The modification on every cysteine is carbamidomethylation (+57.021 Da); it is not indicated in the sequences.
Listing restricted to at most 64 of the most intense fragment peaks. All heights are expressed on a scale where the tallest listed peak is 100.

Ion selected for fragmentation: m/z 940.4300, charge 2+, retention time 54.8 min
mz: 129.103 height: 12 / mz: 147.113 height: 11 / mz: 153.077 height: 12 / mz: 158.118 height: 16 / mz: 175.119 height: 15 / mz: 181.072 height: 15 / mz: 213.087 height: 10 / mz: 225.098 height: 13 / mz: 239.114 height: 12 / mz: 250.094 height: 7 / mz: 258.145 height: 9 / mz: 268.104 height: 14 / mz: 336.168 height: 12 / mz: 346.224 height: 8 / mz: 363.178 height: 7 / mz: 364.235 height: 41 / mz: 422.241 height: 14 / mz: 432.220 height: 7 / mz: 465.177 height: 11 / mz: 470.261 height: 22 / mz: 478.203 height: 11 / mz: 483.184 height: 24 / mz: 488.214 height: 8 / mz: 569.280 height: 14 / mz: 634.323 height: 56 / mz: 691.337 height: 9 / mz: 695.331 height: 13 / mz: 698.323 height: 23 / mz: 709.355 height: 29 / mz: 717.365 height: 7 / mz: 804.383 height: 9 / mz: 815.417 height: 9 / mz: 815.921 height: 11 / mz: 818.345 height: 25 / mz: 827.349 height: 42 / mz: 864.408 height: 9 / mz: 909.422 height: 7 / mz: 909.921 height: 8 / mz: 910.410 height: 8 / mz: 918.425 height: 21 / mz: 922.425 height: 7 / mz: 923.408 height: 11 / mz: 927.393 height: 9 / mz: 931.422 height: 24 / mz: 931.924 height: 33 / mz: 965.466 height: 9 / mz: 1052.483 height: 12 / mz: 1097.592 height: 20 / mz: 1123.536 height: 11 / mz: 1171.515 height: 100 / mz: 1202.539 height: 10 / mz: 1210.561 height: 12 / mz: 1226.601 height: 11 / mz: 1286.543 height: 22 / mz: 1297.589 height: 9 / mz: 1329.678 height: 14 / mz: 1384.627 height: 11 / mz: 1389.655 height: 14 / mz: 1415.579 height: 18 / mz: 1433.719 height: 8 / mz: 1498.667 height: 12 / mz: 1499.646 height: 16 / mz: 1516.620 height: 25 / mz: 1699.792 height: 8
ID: LIHTEDPFNDEHQER (confidence 0.99)
Mods: none | Theoretical neutral mass: 1878.8497 Da | Precursor mass error: -2.2 ppm | Cleavages seen: 10 of 14 | Source protein: Ubinuclein-2 (UBN2, Q6ZU65) | Organism: Homo sapiens | Precursor neutral mass: 1878.845 Da
Peak labels: y1+ 175.119, internal-DP 213.087, internal-HT 239.114, b3-H2O+ 346.224, b3+ 364.235, y3+ 432.220, internal-HTED 483.184, y4+ 569.280, b6-H2O+ 691.337, y5+ 698.323, b6+ 709.355, y13-H2O++ 818.345, y13++ 827.349, y7+ 927.393, precursor-H2O++ 931.422, precursor-NH3++ 931.924, y9+ 1171.515, y10+ 1286.543, y11+ 1415.579, y12+ 1516.620

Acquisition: This one is from Homo sapiens. Sample details: run type: fraction series; strain: HEK293; material: cells; dose: 250 µg peptide; fraction: 03. Proteins were proteolysed with trypsin. Fragmentation: HCD.